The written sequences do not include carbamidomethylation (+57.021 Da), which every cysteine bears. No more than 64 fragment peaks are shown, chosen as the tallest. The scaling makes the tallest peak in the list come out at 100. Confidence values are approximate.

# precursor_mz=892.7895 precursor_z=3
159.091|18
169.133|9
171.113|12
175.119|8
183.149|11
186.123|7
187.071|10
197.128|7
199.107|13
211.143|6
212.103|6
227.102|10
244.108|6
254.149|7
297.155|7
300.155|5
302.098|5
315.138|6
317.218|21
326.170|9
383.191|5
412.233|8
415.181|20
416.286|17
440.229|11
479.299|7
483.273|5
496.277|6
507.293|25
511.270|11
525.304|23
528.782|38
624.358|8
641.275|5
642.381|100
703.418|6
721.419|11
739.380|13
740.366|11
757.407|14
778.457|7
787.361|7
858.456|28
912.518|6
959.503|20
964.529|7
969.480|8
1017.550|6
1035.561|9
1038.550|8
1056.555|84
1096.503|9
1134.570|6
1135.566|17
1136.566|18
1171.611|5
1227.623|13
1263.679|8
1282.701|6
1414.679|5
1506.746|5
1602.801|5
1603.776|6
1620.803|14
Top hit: EGKPIPVGWALDGEGNPTTDPEVGLK
Posterior probability: 0.99
Also possible: nothing close
Elemental formula: C119H186N30O40; Precursor mass error: +0.9 ppm; Explained intensity: 81%; Cleavages seen: 15 of 25; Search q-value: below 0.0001; Neutral mass: 2675.347 Da; Order not shown by the fragments: E1-G2, K3-I5, P6-V7, G8-W9, L11-D12, G13-E14, P21-E22, G24-K26
Assigned peaks: 317.218 y3, 416.286 y4, 642.381 y6, 757.407 y7, 858.456 y8, 959.503 y9, 1056.555 y10, 528.782 y10^2+, 1227.623 y12, 187.071 b2, 525.304 b5, 721.419 b7, 964.529 b9, 1035.561 b10, 1263.679 b12, 1506.746 b15, 1620.803 b16, 1038.550 y10-H2O, 297.155 b3-H2O, 507.293 b5-H2O, 254.149 b5-H2O^2+, 703.418 b7-H2O, 1017.550 b10-H2O, 1602.801 b16-H2O, 1603.776 b16-NH3, 169.133 int. PV-CO, 171.113 int. GL, 183.149 int. PI-CO, 186.123 int. GK, 197.128 int. PV, 199.107 int. PT, 211.143 int. PI, 212.103 int. NP, 227.102 int. PE, 244.108 int. GW, 300.155 int. ALD, 302.098 int. DGE, 326.170 int. PEV, 383.191 int. PEVG, 415.181 int. LDGE, 440.229 int. PVGW, 496.277 int. PEVGL, 511.270 int. PVGWA, 641.275 int. PTTDPE, 159.091 imm. W

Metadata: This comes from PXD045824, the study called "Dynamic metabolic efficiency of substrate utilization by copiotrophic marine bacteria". The study's record names Alteromonas macleodii and Ruegeria pomeroyi DSS-3. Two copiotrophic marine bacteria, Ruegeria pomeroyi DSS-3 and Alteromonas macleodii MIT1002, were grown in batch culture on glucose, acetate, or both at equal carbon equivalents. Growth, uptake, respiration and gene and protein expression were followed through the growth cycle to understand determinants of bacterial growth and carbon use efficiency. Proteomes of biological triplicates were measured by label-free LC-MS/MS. Conditions of this sample: strain: DSS-3; material: cells; medium: glucose + acetate. Protease for the digest: trypsin. Acquired on Orbitrap Fusion.